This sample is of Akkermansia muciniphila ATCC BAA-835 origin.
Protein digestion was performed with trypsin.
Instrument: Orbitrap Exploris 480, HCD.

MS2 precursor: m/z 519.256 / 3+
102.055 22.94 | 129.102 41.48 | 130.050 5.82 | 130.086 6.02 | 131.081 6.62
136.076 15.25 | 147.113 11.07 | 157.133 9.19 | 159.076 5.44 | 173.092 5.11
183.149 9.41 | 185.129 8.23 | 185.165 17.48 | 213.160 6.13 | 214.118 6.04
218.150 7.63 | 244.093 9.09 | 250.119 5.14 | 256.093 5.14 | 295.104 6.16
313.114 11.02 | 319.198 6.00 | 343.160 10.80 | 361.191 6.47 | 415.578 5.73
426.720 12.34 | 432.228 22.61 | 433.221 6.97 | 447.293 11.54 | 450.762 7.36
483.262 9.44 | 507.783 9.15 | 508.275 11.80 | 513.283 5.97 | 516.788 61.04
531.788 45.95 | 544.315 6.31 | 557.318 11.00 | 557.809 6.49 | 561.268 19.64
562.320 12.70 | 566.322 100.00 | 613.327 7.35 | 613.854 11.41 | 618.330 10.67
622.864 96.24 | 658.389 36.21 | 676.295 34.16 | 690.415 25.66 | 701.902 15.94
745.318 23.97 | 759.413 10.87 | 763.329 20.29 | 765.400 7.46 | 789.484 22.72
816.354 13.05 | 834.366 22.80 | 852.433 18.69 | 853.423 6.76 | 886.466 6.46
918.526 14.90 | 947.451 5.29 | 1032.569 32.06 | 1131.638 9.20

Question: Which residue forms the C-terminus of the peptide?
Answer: R (arginine).

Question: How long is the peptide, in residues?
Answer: Length: 14 residues.

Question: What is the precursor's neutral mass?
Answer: 1554.746 Da, i.e. (m/z − 1.00728) × 3.

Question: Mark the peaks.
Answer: 618.330 [y6] | 765.400 [y7] | 852.433 [y8] | 426.720 [y8++] | 483.262 [y9++] | 531.788 [y10++] | 313.114 [b3-H2O] | 102.055 [a1] | 136.076 [imm. Y]

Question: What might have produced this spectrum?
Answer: {"ESNYPLSFGKGSNR": 0.99}

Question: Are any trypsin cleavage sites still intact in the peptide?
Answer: Yes; the enzyme missed 1, after K10.